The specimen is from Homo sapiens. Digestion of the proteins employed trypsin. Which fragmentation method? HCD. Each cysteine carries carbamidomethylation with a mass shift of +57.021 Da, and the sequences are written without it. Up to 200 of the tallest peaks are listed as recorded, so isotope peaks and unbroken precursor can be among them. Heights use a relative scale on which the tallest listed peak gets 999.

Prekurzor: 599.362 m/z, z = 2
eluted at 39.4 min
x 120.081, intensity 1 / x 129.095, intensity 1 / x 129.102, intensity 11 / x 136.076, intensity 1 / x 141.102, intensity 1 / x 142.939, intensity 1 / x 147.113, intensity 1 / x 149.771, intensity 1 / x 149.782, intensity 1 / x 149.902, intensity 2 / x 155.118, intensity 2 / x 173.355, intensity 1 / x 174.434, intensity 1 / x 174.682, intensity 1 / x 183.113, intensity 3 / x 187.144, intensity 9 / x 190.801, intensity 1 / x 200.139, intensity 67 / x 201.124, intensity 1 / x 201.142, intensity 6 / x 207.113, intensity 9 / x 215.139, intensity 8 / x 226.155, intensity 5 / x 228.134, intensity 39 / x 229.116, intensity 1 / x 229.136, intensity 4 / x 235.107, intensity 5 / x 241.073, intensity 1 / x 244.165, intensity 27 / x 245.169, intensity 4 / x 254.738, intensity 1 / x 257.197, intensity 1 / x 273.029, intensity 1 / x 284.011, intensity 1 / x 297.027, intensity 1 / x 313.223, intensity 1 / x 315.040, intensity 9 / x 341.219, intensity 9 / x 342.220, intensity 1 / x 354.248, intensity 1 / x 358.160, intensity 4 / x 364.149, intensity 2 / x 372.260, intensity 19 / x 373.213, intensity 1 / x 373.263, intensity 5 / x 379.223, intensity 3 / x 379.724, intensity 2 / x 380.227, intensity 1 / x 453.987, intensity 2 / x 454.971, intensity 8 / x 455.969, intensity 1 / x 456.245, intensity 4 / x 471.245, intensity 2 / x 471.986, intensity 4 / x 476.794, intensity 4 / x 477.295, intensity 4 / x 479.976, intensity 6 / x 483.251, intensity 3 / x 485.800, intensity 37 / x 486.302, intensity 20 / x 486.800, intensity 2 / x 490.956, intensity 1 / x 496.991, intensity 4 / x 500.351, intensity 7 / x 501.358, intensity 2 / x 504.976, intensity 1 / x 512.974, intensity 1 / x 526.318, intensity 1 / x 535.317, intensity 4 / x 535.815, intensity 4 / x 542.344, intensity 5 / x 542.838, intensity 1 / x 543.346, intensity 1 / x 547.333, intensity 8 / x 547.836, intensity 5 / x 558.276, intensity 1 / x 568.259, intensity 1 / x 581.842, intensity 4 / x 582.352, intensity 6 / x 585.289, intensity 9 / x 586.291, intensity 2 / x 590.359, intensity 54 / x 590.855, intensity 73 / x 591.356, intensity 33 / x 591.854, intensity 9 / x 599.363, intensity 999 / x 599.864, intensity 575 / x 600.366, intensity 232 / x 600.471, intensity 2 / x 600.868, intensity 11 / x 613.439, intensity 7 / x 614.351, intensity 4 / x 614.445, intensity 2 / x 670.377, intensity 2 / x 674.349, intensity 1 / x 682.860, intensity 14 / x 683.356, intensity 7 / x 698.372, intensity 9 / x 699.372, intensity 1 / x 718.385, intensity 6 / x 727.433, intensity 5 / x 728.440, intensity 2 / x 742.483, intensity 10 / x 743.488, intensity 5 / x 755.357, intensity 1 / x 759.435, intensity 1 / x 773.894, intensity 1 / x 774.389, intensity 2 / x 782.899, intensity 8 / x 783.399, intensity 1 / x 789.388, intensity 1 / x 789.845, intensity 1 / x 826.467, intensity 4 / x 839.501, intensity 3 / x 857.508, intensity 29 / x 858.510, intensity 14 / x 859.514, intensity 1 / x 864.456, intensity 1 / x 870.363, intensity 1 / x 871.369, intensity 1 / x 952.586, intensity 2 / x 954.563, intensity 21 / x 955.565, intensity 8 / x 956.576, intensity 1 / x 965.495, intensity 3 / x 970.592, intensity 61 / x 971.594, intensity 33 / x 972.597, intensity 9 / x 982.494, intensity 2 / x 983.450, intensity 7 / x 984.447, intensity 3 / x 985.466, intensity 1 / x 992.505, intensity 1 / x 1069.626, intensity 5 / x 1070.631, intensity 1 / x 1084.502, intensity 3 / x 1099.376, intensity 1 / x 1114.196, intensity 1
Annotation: 147.11: y1 +K, 244.17: y2 +P, 372.26: y3 +K, 500.35: y4 +K, 613.44: y5 +I, 742.48: y6 +E, 857.51: y7 +D, 970.59: y8 +L, 485.80: y8^2+, 542.34: y9^2+ +I, 228.13: b2 +NI, 341.22: b3 +L, 456.25: b4 +D, 585.29: b5 +E, 698.37: b6 +I, 826.47: b7 +K, 954.56: b8 +K, 129.10: y1-H2O, 226.16: y2-H2O, 354.25: y3-H2O, 839.50: y7-H2O, 952.59: y8-H2O, 476.79: y8-H2O^2+, 568.26: b5-NH3, 200.14: a2, 313.22: a3, 670.38: a6, 590.36: parent-H2O^2+, 590.86: parent-NH3^2+, 599.36: parent^2+, 201.12: int LD-CO, 229.12: int LD, 257.20: int KK, 358.16: int LDE, 471.25: int ILDE, 201.14: a2 iso1, 229.14: b2 iso1, 245.17: y2 iso1, 342.22: b3 iso1, 373.26: y3 iso1, 477.30: y8-H2O^2+ iso1, 486.30: y8^2+ iso1, 486.80: y8^2+ iso2, 501.36: y4 iso1, 586.29: b5 iso1, 591.36: parent-NH3^2+ iso1, 591.85: parent-NH3^2+ iso2, 599.86: parent^2+ iso1, 600.37: parent^2+ iso2, 600.87: parent^2+ iso3, 614.45: y5 iso1, 699.37: b6 iso1, 743.49: y6 iso1, 858.51: y7 iso1, 859.51: y7 iso2, 955.57: b8 iso1, 956.58: b8 iso2, 971.59: y8 iso1, 972.60: y8 iso2
Rank 1: NILDEIKKPK - 0.99
Chemical formula: C54H96N14O16
Calculated monoisotopic mass: 1196.7129 Da
Share of listed intensity explained: 92%
Bonds covered: 9 of 9
Protein match: Ras-related and estrogen-regulated growth inhibitor (RERG, Q96A58)
Neutral mass: 1196.709 Da
Residues whose order the peaks leave open: none